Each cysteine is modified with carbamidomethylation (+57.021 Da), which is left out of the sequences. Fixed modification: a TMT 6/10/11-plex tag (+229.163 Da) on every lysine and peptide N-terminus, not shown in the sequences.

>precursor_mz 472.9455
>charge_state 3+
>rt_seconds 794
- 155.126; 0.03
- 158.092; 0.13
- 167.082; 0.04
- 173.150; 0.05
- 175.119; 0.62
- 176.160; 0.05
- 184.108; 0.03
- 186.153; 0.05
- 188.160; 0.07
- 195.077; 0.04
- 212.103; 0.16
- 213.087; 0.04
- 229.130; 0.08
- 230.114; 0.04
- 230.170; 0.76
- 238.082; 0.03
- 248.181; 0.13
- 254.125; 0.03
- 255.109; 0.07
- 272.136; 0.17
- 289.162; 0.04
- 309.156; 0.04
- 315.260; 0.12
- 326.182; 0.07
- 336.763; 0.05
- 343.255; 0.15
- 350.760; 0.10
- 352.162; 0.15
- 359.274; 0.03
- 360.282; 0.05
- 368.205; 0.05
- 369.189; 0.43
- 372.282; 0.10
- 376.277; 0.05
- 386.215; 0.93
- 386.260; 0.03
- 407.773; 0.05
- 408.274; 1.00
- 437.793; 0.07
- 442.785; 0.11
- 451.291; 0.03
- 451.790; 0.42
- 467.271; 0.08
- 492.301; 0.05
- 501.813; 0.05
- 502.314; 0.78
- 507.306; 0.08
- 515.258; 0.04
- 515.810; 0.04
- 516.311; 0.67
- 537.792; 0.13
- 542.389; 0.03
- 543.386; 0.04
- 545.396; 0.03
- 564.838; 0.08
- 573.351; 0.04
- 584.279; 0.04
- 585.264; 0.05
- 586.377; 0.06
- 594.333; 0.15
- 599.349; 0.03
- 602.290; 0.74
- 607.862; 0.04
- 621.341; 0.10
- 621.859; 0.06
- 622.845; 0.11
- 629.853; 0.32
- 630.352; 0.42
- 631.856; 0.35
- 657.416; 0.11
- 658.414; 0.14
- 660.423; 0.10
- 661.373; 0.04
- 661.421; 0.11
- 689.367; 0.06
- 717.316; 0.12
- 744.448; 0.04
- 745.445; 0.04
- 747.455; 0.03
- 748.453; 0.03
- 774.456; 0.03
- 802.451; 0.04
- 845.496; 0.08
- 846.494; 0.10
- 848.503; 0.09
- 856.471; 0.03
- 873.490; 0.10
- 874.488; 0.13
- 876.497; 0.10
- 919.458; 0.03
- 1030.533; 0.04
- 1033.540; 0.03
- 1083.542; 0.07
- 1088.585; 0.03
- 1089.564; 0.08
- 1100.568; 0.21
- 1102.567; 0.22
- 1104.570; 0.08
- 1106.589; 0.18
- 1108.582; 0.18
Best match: LKDSEPNR, probability 99%
Modifications: only the fixed ones; Calculated mass: 1415.8138 Da; Precursor error: +0.6 ppm; Explained intensity: 53%; Bond coverage: 7 of 7; Taxon: Rattus norvegicus; Order not fixed by the main ion series: none
Peak assignments: 408.274: b3++ | 386.215: y3 | 230.170: tag ion | 602.290: y5 | 516.311: b5++ | 175.119: y1 | 369.189: y3-NH3 | 451.790: b4++ | 272.136: y2-NH3 | 212.103: int PN | 343.255: b1 | 158.092: y1-NH3 | 537.792: y7++ | 717.316: y6 | 315.260: a1 | 442.785: b4-H2O++ | 350.760: b2++ | 507.306: b5-H2O++ | 467.271: precursor-NH3+++ | 564.838: b6++ | 621.859: b7++ | 689.367: int KDSE | 368.205: y3-H2O | 585.264: y5-NH3 | 515.258: y4 | 584.279: y5-H2O | 289.162: y2 | 184.108: int PN-CO

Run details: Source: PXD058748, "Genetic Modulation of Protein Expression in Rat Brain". Organism of origin: Rattus norvegicus. The proteins were cleaved with trypsin. Fragmentation: HCD; instrument: Orbitrap Fusion.